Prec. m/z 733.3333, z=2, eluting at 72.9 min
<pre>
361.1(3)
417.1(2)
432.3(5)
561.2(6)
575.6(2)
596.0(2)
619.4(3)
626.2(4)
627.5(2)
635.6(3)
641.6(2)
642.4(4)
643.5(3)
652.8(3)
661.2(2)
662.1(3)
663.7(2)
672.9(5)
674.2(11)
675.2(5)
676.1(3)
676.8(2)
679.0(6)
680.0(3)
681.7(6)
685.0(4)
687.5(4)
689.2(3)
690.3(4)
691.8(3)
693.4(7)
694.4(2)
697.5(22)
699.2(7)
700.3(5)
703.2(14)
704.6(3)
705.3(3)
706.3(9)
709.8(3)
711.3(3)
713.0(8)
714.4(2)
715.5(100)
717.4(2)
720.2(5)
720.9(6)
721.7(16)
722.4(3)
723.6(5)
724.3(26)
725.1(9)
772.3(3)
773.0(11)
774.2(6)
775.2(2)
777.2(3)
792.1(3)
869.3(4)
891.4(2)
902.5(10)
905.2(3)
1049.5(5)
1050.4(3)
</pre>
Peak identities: 361.1 = y2 +WR, 432.3 = y3 +A, 561.2 = y4 +E, 674.2 = y5 +I, 902.5 = y7 +EV, 1049.5 = y8 +F, 417.1 = b4, 693.4 = b6 +FE, 724.3 = p-H2O 2+, 694.4 = b6 isotope, 1050.4 = y8 isotope
Proposed sequence: DN[Deamidated]GEFEVIEAWR
Confidence: 95%
Molecular formula: C65H92N16O23; Calculated mass: 1464.6521 Da; From protein: Glutamate dehydrogenase (gdh-1, Q23621); Organism: Caenorhabditis elegans; Stretches of unproven order: D1-E4, W11-R12

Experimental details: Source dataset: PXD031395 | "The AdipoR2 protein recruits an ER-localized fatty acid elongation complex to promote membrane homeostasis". Organisms in this study: Caenorhabditis elegans and Homo sapiens. Peptides were produced with trypsin as the protease. Peptide fragmentation: CID. Expect fragment mass errors of up to 0.5 m/z.